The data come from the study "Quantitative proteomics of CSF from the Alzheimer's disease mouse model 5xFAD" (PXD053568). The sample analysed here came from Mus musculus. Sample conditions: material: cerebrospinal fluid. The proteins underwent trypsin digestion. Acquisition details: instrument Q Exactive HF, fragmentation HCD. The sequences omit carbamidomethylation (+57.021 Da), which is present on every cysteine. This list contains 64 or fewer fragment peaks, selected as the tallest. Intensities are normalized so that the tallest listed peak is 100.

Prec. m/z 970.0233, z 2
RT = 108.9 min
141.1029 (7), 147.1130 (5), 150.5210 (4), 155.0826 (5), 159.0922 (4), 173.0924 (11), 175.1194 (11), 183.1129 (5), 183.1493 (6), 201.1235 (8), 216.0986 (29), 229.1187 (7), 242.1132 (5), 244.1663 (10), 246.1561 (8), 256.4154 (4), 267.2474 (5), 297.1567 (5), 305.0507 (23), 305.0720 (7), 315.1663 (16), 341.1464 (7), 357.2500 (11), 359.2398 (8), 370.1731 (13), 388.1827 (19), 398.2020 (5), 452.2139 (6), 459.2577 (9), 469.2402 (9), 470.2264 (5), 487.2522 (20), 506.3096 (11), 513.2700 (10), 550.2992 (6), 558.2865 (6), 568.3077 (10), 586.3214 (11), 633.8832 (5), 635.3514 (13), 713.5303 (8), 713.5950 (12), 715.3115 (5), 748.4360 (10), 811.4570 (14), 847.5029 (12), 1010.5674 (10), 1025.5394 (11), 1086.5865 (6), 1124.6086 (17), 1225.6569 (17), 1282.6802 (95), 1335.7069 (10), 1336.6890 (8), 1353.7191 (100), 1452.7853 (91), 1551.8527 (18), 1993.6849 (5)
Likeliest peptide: ATSQVVAGTNYVIEFIAR - very strong
Modifications: none
Formula: C87H139N23O27
Monoisotopic mass: 1938.0211 Da
Matched intensity: 74%
Source protein: HMW kininogen-II (Kng2, Q6S9I3)
Protein positions: 306-323
Fragment annotation:
175.1194 → y1+
246.1561 → y2+
359.2398 → y3+
506.3096 → y4+
635.3514 → y5+
748.4360 → y6+
847.5029 → y7+
1010.5674 → y8+
1124.6086 → y9+
1225.6569 → y10+
1282.6802 → y11+
1353.7191 → y12+
1452.7853 → y13+
1551.8527 → y14+
173.0924 → b2+
388.1827 → b4+
487.2522 → b5+
586.3214 → b6+
1335.7069 → y12-H2O+
1336.6890 → y12-NH3+
155.0826 → b2-H2O+
242.1132 → b3-H2O+
370.1731 → b4-H2O+
469.2402 → b5-H2O+
470.2264 → b5-NH3+
568.3077 → b6-H2O+
459.2577 → a5+
216.0986 → internal SQ
297.1567 → internal SQV-H2O
315.1663 → internal SQV